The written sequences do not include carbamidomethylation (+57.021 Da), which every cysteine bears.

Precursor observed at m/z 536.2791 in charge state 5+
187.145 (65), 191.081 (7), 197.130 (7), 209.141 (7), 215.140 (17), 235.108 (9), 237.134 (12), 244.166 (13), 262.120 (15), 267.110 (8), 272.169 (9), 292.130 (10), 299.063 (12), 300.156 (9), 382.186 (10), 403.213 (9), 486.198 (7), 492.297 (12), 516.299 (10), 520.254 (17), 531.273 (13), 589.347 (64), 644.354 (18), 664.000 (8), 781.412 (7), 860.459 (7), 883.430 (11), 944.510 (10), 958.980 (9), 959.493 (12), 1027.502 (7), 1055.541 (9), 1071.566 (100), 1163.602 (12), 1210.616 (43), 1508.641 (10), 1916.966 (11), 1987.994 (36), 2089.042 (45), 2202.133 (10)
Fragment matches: y3+ +PMR at 403.213, y4+ +L at 516.299, y5+ +Q at 644.354, y6+ +H at 781.412, y10+ at 1163.602, y16+ at 1916.966, y16++ at 958.980, y17+ +A at 1987.994, y18+ +T at 2089.042, y19+ +L at 2202.133, b2+ +TI at 215.140, b2-H2O+ at 197.130, a2+ at 187.145, PGVEH internal at 520.254
Peptide call: TIFNLTASFHRPEPGVEHQLPMR
ID confidence: good, 90%
Elemental formula: C120H185N35O33S | Monoisotopic mass: 2676.3595 Da | Share of listed intensity explained: 39% | Backbone bonds with an ion: 10 of 22 | Source protein: Acyl-CoA thioesterase 2 (tesB1, A0ABY3YVN0) | Position in protein: 100-122 | Precursor neutral mass: 2676.359 Da

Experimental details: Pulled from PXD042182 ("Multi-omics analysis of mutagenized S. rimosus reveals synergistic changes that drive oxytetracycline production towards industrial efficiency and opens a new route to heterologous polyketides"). The analysed material came from Streptomyces rimosus subsp. rimosus. The protease here was trypsin. Instrument for these spectra: Q Exactive HF. Fragment m/z values are singly charged equivalents where a charge could be assigned, and as recorded otherwise.